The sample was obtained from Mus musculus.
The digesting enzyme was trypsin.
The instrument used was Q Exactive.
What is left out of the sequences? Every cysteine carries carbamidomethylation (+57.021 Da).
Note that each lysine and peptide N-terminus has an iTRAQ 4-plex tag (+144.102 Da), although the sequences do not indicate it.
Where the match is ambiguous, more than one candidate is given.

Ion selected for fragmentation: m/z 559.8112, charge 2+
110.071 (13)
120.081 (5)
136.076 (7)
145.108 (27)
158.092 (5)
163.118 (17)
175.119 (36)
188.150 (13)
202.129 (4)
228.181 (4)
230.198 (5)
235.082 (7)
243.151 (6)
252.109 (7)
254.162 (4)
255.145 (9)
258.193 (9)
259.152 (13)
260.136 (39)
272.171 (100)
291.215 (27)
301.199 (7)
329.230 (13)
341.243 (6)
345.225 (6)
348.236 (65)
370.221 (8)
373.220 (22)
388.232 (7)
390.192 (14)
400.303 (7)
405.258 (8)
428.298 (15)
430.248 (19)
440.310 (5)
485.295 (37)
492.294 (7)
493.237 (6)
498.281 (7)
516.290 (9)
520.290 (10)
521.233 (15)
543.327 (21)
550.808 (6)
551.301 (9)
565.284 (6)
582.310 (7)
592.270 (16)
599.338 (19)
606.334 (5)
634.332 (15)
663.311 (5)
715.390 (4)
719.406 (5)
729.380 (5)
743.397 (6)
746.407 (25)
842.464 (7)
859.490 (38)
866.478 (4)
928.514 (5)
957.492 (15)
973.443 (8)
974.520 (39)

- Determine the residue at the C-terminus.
  K, that is, lysine.

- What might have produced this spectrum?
  #1 N[Deamidated]LFNHGK (99%)

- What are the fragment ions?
  291.22,y1 +K
348.24,y2 +G
485.30,y3 +H
599.34,y4 +N
746.41,y5 +F
859.49,y6 +L
430.25,y6++
260.14,b1 +N[Deamidated]
373.22,b2 +L
520.29,b3 +F
634.33,b4 +N
582.31,y4-NH3
729.38,y5-NH3
842.46,y6-NH3
345.23,a2
492.29,a3
606.33,a4
550.81,parent-H2O++
551.30,parent-NH3++
252.11,int. NH
110.07,immonium H
120.08,immonium F
145.11,cleaved tag

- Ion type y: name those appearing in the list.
  y1, y2, y3, y4, y5 and y6.

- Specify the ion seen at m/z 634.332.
  m/z 634.332 is identified as b4, representing the first 4 residues (NLFN), charge 1+.

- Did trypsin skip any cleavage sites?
  None were missed.

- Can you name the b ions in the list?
  b1, b2, b3 and b4.